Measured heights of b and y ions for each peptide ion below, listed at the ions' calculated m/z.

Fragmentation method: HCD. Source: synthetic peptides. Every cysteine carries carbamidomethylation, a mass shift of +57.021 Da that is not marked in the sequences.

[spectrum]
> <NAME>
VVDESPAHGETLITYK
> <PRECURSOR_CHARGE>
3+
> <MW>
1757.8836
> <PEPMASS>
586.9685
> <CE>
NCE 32
# m/z;Intensity (%);ion
147.113;19;y1+
199.144;30;b2+
310.176;25;y2+
314.171;5;b3+
411.224;26;y3+
524.308;7;y4+
531.285;21;y9++
566.803;5;y10++
615.330;47;y11++
658.846;34;y12++
723.367;16;y13++
738.440;3;y6+
780.881;100;y14++
830.415;31;y15++
924.504;19;y8+
1061.563;12;y9+
1132.600;6;y10+
1229.652;8;y11+

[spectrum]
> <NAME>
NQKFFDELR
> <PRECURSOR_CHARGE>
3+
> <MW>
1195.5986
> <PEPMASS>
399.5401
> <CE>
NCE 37
# m/z;Intensity (%);ion
144.605;1;y2++
175.119;68;y1+
243.109;5;b2+
266.640;1;y4++
288.203;100;y2+
371.204;1;b3+
417.246;64;y3+
477.756;1;y7++
518.272;3;b4+
532.273;53;y4+
679.341;21;y5+
826.409;16;y6+
954.504;1;y7+

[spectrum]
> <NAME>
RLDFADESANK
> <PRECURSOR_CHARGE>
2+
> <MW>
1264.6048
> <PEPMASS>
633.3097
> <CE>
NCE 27
# m/z;Intensity (%);ion
147.113;39;y1+
261.156;56;y2+
270.192;3;b2+
332.193;17;y3+
359.680;3;b6++
385.219;48;b3+
419.225;34;y4+
467.717;10;b8++
532.288;9;b4+
548.267;44;y5+
603.325;18;b5+
663.294;4;y6+
718.352;100;b6+
734.332;3;y7+
847.394;58;b7+
881.400;25;y8+
934.427;43;b8+
996.427;5;y9+
1005.464;97;b9+
1109.511;4;y10+
1119.506;60;b10+

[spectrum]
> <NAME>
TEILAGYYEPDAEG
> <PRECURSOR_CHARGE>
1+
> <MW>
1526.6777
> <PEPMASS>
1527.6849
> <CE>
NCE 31
# m/z;Intensity (%);ion
231.098;31;b2+
276.119;5;y3+
344.182;41;b3+
457.266;16;b4+
488.199;100;y5+
528.303;11;b5+
585.324;12;b6+
748.388;14;b7+
911.451;8;b8+

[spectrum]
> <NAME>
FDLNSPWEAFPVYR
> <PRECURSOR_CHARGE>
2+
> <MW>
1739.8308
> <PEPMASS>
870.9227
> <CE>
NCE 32
# m/z;Intensity (%);ion
175.119;8;y1+
263.103;24;b2+
338.182;6;y2+
376.187;7;b3+
437.251;2;y3+
490.230;4;b4+
534.303;48;y4+
577.262;6;b5+
582.795;11;y9++
626.311;2;y10++
674.314;2;b6+
681.372;24;y5+
752.409;33;y6+
860.394;1;b7+
881.452;25;y7+
989.436;1;b8+
1060.473;1;b9+
1067.531;18;y8+
1164.584;100;y9+
1207.542;1;b10+
1251.616;27;y10+
1365.659;16;y11+
1478.743;2;y12+
1593.770;1;y13+

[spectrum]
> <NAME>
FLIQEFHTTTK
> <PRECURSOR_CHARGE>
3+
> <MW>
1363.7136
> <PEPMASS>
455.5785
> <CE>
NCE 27
# m/z;Intensity (%);ion
147.113;38;y1+
261.160;21;b2+
496.246;40;y8++
552.788;100;y9++
609.330;27;y10++
734.383;20;y6+
863.426;30;y7+
991.484;14;y8+